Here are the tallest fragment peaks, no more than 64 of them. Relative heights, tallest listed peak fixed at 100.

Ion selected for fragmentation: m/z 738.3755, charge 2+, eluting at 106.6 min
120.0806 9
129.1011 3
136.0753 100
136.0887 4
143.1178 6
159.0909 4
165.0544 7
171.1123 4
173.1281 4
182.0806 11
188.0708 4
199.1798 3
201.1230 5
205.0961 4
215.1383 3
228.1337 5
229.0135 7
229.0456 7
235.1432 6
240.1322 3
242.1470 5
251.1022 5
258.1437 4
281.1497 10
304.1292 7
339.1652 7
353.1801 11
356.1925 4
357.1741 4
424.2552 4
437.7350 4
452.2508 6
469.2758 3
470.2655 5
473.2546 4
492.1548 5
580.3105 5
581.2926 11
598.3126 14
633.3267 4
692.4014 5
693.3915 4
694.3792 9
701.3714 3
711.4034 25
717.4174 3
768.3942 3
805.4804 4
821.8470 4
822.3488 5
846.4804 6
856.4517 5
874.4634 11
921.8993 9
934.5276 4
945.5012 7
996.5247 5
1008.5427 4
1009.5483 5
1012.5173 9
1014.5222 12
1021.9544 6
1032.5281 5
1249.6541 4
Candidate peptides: {"EPWEELFSIGLR": "highly likely"}
Mods: none | Calculated monoisotopic mass: 1474.7456 Da | Precursor error: -6.2 ppm | Intensity explained: 6% | Backbone bonds with an ion: 4 of 11 | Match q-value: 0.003 | From protein: Serine/threonine-protein kinase 11-interacting protein (STK11IP, Q8N1F8) | Neutral mass: 1474.736 Da
Matched peaks: 692.40 is y6, 805.48 is y7, 934.53 is y8, 1249.65 is y10, 120.08 is immonium F, 159.09 is immonium W

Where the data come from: Species: Homo sapiens. Cleaved with trypsin. How were the spectra acquired? On Orbitrap Eclipse, using HCD.